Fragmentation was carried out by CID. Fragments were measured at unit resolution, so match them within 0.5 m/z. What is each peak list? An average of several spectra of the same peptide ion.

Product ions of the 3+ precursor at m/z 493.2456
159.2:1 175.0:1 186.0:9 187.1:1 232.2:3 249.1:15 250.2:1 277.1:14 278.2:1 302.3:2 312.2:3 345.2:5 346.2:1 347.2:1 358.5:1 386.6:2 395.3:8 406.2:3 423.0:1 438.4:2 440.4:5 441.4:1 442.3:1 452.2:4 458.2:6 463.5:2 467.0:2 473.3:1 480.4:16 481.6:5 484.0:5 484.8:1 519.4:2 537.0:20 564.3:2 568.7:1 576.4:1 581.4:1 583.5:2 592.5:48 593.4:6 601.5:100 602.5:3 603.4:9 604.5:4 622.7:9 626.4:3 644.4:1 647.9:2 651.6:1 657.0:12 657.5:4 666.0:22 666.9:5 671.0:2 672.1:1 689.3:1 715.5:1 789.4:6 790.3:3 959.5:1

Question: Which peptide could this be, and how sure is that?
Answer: FEELGLWYQHR
How sure: very high, 99%

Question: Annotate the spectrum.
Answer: 601.5 [y9 2+]; 592.5 [y9-H2O 2+]; 666.0 [y10 2+]; 537.0 [y8 2+]; 480.4 [y7 2+]; 249.1 [a2]; 277.1 [b2]; 657.0 [y10-H2O 2+]; 603.4 [y4]; 789.4 [y5]; 440.4 [y3]; 345.2 [b6 2+]; 604.5 [y4 isotope]; 312.2 [y2]; 406.2 [b3]; 790.3 [y5 isotope]; 441.4 [y3 isotope]

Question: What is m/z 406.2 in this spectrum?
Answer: For m/z 406.2, the assignment is b3: the first 3 residues (FEE), charge 1+.

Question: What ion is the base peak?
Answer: m/z 601.5 represents y9 2+, namely the last 9 residues (ELGLWYQHR), charge 2+.

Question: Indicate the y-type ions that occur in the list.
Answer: y2, y3, y4, y5, y7, y8, y9 and y10.